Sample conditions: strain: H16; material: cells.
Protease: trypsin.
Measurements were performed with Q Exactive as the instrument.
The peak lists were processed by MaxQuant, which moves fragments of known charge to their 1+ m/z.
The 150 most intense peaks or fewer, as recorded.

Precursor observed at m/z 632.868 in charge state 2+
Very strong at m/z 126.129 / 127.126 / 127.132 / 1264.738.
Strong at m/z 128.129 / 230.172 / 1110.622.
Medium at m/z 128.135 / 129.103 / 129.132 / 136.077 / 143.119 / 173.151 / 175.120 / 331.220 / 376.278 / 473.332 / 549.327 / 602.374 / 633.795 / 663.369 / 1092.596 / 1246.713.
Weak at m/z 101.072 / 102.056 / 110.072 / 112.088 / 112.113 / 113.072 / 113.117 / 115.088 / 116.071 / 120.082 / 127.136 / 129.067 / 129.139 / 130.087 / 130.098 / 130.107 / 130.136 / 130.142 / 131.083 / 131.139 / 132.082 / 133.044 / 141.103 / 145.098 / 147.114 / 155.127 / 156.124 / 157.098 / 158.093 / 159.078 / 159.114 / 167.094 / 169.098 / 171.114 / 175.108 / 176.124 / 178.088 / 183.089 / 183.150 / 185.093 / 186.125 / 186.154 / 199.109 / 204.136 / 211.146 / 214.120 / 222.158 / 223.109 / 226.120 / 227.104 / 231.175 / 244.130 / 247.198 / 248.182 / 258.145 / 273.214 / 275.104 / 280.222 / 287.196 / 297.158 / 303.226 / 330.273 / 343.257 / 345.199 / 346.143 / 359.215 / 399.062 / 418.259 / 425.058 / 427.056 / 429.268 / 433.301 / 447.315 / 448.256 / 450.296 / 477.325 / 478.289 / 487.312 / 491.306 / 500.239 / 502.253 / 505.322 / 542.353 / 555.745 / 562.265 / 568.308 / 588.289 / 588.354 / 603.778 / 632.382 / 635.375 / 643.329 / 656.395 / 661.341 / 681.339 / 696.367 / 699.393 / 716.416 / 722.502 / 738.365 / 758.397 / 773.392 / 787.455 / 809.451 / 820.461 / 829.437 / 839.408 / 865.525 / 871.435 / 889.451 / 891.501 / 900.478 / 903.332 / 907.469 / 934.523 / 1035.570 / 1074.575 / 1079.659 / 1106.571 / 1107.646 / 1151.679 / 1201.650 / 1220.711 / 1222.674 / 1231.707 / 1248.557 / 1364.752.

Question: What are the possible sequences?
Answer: [TMT6plex]-TFANPEK[TMT6plex] 99%

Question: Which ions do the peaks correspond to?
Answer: 102.056 imm(E); 120.082 imm(F); 126.129 reporter ion; 127.126 reporter ion; 127.132 reporter ion; 127.136 reporter ion; 128.129 reporter ion; 128.135 reporter ion; 129.132 reporter ion; 129.139 reporter ion; 130.136 reporter ion; 130.142 reporter ion; 131.139 reporter ion; 230.172 intact tag; 231.175 intact tag 13C; 303.226 a1+; 331.220 b1+; 376.278 y1+; 450.296 a2+; 478.289 b2+; 487.312 y2-H2O+; 505.322 y2+; 549.327 b3+; 602.374 y3+; 635.375 a4+; 663.369 b4+; 699.393 y4-NH3+; 716.416 y4+; 787.455 y5+; 934.523 y6+; 1264.738 precursor+

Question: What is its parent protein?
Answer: Phenylalanine--tRNA ligase beta subunit (pheT, Q0KBY8), residues 10 to 16.

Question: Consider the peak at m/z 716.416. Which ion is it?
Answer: m/z 716.416 is due to y4+, that is, the last 4 residues (NPEK), charge 1+.